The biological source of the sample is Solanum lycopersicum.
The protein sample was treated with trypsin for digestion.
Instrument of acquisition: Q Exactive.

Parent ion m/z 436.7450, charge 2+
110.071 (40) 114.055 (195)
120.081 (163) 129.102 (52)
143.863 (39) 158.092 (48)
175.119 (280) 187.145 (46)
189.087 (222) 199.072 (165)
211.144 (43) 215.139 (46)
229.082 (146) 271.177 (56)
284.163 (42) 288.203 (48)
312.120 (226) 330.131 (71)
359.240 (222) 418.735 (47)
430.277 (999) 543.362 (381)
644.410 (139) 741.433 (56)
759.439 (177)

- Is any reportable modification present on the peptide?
  Yes: acetylation on the N-terminus.

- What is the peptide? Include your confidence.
  [+42.0106]-ADTLAALR, 99%

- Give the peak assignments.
  114.055: b1+ | 158.092: y1-NH3+ | 175.119: y1+ | 187.145: internal TL-CO | 215.139: internal TL | 229.082: b2+ | 271.177: y2-NH3+ | 288.203: y2+ | 312.120: b3-H2O+ | 330.131: b3+ | 359.240: y3+ | 430.277: y4+ | 543.362: y5+ | 644.410: y6+ | 741.433: y7-H2O+ | 759.439: y7+

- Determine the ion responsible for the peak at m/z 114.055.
  The peak at m/z 114.055 comes from b1+, that is, the first residue (A), charge 1+.